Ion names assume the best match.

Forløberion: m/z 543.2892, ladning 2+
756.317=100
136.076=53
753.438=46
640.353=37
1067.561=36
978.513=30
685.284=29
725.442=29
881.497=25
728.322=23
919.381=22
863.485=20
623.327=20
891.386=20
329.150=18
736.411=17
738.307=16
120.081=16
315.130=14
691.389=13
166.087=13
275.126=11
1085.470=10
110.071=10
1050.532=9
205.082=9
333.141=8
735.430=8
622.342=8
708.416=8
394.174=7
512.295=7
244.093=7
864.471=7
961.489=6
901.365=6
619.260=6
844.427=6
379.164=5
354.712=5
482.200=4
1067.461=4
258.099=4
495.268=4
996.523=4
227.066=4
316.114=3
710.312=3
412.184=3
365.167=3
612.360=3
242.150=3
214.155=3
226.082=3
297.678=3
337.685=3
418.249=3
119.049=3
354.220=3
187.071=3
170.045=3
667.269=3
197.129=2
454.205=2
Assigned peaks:
205.082  y2
333.141  y3
844.427  y7
242.150  b2
512.295  b4
640.353  b5
753.438  b6
881.497  b7
996.523  b8
187.071  y2-H2O
315.130  y3-H2O
316.114  y3-NH3
495.268  b4-NH3
622.342  b5-H2O
623.327  b5-NH3
735.430  b6-H2O
736.411  b6-NH3
863.485  b7-H2O
864.471  b7-NH3
978.513  b8-H2O
214.155  a2
612.360  a5
725.442  a6
Putative peptide: QLRNQIQDA
Confidence: secure, 99%
Next best: none
Calculated monoisotopic mass: 1084.5625 Da
Precursor mass error: +1.2 ppm
Share of listed intensity explained: 38%
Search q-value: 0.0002
Further peaks fit a co-eluting peptide: HHHTDGAYF (2+, m/z 542.73): y1 166.087, b2 275.126, y2 329.150, b3 412.184, b6 685.284, b7 756.317, b8 919.381

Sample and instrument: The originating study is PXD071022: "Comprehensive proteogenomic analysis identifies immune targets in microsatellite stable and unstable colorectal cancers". Species sampled: Homo sapiens. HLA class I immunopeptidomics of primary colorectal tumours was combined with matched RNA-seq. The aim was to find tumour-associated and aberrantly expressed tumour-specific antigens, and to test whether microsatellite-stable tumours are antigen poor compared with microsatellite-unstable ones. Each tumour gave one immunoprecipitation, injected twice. The peptides were measured without protease digestion. Instrument used: Orbitrap Ascend.